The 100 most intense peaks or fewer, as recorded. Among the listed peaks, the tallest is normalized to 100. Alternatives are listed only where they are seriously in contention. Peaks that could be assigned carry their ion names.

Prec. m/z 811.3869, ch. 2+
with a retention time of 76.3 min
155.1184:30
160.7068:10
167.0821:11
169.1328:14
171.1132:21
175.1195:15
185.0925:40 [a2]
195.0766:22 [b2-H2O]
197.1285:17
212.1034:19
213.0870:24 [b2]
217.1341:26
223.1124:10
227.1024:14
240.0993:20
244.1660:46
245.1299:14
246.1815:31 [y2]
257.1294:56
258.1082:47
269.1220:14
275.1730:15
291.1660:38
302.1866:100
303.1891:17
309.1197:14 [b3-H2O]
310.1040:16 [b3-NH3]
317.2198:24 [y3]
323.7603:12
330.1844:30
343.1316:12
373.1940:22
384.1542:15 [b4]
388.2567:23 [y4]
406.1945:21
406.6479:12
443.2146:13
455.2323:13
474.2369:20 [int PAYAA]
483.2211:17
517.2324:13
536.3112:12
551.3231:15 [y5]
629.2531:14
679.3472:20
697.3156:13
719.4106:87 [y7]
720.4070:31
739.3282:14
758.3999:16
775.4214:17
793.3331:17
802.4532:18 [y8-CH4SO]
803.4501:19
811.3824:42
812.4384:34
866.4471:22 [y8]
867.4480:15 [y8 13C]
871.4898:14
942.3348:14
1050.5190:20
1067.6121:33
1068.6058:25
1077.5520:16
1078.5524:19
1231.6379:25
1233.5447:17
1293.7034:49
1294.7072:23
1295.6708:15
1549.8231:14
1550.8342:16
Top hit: DPNGPFQM[Oxidation]PAYAAVK, very strong, 99%
Mods: oxidation on M8 | Calculated monoisotopic mass: 1620.7606 Da | Share of listed intensity explained: 23% | Bond coverage: 8 of 14 | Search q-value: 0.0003 | Measured neutral mass: 1620.759 Da | Order not shown by the fragments: D1-P2, N3-G4, P5-Q7, P9-A10, V14-K15

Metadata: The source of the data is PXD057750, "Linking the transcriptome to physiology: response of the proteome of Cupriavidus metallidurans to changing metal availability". In terms of species, the sample is from Cupriavidus metallidurans CH34. Sample conditions: medium: Tris-buffered mineral salt medium with sodium gluconate. The proteins were cleaved with trypsin. Instrument = Orbitrap Exploris 480; fragmentation = HCD.